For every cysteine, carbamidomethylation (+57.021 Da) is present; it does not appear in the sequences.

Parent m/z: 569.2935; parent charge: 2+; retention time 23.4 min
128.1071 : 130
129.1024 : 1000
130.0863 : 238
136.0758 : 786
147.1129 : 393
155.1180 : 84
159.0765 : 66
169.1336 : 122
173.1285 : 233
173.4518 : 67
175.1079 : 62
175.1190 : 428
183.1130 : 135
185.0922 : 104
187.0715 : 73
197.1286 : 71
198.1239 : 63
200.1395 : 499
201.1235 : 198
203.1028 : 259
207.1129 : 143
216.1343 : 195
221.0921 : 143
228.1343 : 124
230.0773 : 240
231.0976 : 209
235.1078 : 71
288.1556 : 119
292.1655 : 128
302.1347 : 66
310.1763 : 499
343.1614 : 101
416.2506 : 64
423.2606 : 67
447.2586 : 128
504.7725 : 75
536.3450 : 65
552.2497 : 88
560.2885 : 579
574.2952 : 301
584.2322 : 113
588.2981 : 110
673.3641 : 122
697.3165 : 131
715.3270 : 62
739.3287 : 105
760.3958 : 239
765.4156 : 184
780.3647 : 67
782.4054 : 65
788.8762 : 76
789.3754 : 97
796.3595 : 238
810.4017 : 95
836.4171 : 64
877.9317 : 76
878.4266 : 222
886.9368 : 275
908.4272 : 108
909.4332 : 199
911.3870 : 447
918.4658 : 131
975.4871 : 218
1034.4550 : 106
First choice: EDKNDLIYK
Est. probability: 99%
Modifications: none | Formula: C50H80N12O18 | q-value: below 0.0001 | Measured neutral mass: 1136.572 Da
Ion assignments: {"129.1024": "y1-H2O", "130.0863": "y1-NH3", "136.0758": "immonium Y", "147.1129": "y1", "235.1078": "b4-H2O²⁺", "292.1655": "y2-H2O", "310.1763": "y2", "343.1614": "internal NDL", "423.2606": "y3", "447.2586": "y7²⁺", "504.7725": "y8²⁺", "536.3450": "y4", "560.2885": "p-H2O²⁺", "584.2322": "b5-H2O", "697.3165": "b6-H2O", "715.3270": "b6", "765.4156": "y6", "810.4017": "b7-H2O"}
Likely also present: YGGTSVGNVER, 2+, precursor 569.78. Ions: y1 175.1190, b2 221.0921, y5 574.2952, y6 673.3641, y7 760.3958, y9 918.4658, y10 975.4871

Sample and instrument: The study's record names Sulfurospirillum multivorans and Sulfurospirillum cavolei NBRC 109482. The sample: material: cells; extract: crude extract, short SDS gel cleanup. Enzyme: trypsin. Fragmentation: HCD; instrument: Orbitrap Fusion.